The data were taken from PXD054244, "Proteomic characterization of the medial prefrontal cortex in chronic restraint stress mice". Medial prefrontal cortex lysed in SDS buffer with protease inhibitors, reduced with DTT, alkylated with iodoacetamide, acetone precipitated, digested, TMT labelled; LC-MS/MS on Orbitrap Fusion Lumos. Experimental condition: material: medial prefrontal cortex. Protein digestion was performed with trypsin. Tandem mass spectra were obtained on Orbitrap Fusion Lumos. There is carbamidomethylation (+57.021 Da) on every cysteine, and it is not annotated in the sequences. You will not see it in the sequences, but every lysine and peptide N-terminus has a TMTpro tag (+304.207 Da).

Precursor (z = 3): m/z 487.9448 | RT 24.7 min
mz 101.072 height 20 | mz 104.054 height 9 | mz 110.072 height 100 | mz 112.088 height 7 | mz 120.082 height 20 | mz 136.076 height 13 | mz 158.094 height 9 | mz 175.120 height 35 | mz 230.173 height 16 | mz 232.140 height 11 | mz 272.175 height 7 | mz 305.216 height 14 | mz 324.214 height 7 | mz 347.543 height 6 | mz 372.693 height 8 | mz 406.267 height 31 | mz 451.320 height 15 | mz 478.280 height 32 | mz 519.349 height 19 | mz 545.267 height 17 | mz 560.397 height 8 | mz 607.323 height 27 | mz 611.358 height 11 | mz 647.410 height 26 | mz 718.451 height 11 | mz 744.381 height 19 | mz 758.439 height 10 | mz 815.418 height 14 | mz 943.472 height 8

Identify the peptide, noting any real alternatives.
TIQAHEGFVR
Match confidence: 0.99
Competing matches: n/a

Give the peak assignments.
m/z 101.072: imm. Q
m/z 110.072: imm. H
m/z 112.088: imm. R-NH3
m/z 120.082: imm. F
m/z 158.094: y1-NH3
m/z 175.120: y1
m/z 305.216: intact tag
m/z 372.693: y6^2+
m/z 406.267: b1
m/z 478.280: y4
m/z 519.349: b2
m/z 607.323: y5
m/z 647.410: b3
m/z 718.451: b4
m/z 744.381: y6
m/z 815.418: y7
m/z 943.472: y8

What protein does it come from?
DDB1- and CUL4-associated factor 13 (Dcaf13, Q6PAC3), residues 104 to 113.

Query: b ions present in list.
b1, b2, b3 and b4.